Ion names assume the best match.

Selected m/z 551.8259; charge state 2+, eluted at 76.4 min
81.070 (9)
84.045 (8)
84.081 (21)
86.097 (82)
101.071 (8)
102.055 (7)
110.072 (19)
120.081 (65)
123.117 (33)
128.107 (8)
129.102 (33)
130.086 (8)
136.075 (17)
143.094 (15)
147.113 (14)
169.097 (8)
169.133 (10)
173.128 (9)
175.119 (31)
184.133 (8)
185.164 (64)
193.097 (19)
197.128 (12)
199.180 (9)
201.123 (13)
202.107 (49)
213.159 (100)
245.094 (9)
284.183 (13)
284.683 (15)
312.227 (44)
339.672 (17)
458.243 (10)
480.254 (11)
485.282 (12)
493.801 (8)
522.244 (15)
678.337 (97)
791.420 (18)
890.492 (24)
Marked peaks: 175.119 is y1, 678.337 is y5, 339.672 is y5^2+, 791.420 is y6, 890.492 is y7, 213.159 is b2, 312.227 is b3, 185.164 is a2, 169.133 is int(PV-CO), 197.128 is int(PV), 86.097 is immonium L/I, 120.081 is immonium F
Proposed peptide: VLVIPVC(+57.02)FR 0.99
Modified residues: carbamidomethylation on C7; Formula: C52H87N13O11S; Error: +0.3 ppm; From protein: Leucine-rich repeat and calponin homology domain-containing protein 1 (Lrch1, P62046); Position in protein: 235-243; Organism: Mus musculus; Order taken from the database: V1-L2, P5-F8

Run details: Taxonomy: Mus musculus. Sample conditions: strain: C57BL/6; material: jejunum enterocytes. The protease used was trypsin. Fragmentation method: HCD.